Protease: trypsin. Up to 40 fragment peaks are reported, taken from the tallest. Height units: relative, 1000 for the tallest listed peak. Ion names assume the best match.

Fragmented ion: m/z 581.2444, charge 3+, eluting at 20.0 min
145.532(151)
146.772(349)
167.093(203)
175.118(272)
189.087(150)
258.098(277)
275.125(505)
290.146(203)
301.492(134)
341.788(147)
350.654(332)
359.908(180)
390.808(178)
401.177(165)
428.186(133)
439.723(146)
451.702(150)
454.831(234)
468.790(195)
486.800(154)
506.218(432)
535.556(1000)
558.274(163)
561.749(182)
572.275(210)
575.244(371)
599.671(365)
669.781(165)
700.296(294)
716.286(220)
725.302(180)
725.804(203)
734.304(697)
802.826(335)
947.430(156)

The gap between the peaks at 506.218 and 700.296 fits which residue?
The peaks are 194.078 apart, matching histidine (H) with carbamidomethylation with residue mass 194.080.

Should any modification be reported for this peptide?
Yes (carbamidomethylation on H10).

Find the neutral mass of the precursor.
1740.711 Da, where the mass equals 3 times (m/z − 1.00728).

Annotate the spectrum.
175.118 y1 +R; 290.146 y2 +D; 506.218 y4 +SE; 700.296 y5 +H[+57.0215]; 350.654 y5^2+; 401.177 y6^2+ +T; 451.702 y7^2+ +T; 561.749 y9^2+ +YG; 669.781 y11^2+ +SE; 734.304 y12^2+ +E; 802.826 y13^2+ +H; 535.556 y13^3+; 275.125 b2 +HH; 725.302 y12-H2O^2+; 575.244 p-H2O^3+; 725.804 y12-H2O^2+ isotope

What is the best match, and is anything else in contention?
HHESEYGTTH[+57.0215]SEDR, probability 90%